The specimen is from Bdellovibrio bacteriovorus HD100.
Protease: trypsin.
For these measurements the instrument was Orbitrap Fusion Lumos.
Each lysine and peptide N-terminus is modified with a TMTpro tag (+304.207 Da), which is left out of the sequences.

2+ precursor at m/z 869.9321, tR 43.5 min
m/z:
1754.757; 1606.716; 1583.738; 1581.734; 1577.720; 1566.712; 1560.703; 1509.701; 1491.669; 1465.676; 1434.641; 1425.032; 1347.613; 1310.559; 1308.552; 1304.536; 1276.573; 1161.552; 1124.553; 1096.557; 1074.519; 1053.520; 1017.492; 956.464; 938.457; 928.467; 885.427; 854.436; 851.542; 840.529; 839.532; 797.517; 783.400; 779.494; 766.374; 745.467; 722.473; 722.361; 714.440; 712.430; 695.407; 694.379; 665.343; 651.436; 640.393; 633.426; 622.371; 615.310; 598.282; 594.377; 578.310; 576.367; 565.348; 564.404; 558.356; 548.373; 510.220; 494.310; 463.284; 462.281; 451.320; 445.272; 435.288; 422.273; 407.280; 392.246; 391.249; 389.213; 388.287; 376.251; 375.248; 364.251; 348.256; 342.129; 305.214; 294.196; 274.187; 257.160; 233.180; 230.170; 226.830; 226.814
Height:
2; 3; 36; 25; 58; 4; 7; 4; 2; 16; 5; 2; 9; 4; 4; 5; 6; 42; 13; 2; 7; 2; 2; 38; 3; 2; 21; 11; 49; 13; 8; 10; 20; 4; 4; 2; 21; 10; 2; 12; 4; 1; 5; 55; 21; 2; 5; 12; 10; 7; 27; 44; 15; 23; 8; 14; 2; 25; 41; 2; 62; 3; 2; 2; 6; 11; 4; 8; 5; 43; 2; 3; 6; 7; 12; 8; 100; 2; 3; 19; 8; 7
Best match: SADSGYAPAPEDVR [very strong, 99%]
Precursor mass error: +0.1 ppm
Share of listed intensity explained: 40%
Protein: Lipoprotein (Bd0803, Q6MPP5)
Neutral mass: 1737.850 Da
Peak assignments: 274.187 y2, 389.213 y3, 615.310 y5, 783.400 y7, 854.436 y8, 1017.492 y9, 1074.519 y10, 1161.552 y11, 1276.573 y12, 1347.613 y13, 392.246 b1, 463.284 b2, 578.310 b3, 665.343 b4, 722.361 b5, 885.427 b6, 956.464 b7, 1053.520 b8, 1124.553 b9, 1465.676 b12, 257.160 y2-NH3, 598.282 y5-NH3, 766.374 y7-NH3, 445.272 b2-H2O, 938.457 b7-H2O, 364.251 a1, 435.288 a2, 928.467 a7, 1096.557 a9, 342.129 internal-PED, 510.220 internal-PAPED, 305.214 tag ion